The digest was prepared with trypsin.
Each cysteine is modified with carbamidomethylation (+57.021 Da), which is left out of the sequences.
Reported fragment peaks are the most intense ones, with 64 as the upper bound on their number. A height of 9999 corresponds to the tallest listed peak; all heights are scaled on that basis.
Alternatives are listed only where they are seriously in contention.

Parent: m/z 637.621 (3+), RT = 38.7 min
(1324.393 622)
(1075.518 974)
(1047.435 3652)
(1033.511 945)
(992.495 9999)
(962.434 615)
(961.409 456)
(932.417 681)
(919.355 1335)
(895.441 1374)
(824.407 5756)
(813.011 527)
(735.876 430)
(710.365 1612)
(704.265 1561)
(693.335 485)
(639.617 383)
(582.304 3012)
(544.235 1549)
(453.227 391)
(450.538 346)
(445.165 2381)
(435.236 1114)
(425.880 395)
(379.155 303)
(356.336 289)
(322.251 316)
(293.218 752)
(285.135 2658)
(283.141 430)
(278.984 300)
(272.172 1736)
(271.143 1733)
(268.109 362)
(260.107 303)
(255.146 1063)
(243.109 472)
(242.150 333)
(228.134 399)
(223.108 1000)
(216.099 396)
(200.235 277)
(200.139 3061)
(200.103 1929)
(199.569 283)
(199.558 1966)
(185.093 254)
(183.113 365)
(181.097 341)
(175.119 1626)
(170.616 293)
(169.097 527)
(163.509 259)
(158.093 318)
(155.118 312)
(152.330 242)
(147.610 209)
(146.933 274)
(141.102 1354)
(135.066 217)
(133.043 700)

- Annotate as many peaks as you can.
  [(133.043, "C(cam) immonium"), (141.102, "internal PA-CO"), (158.093, "y1-NH3"), (169.097, "internal PA"), (175.119, "y1"), (216.099, "internal SQ"), (243.109, "internal NQ"), (255.146, "y2-NH3"), (260.107, "internal CV"), (272.172, "y2"), (283.141, "y4-NH3 2+"), (285.135, "b2"), (435.236, "y3"), (445.165, "b3"), (544.235, "b4"), (582.304, "y4"), (693.335, "y5-NH3"), (704.265, "b5"), (710.365, "y5"), (824.407, "y6"), (895.441, "y7"), (919.355, "b7"), (992.495, "y8")]

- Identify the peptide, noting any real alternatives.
  FHCVCSQPANQFYPR (prob. 0.99)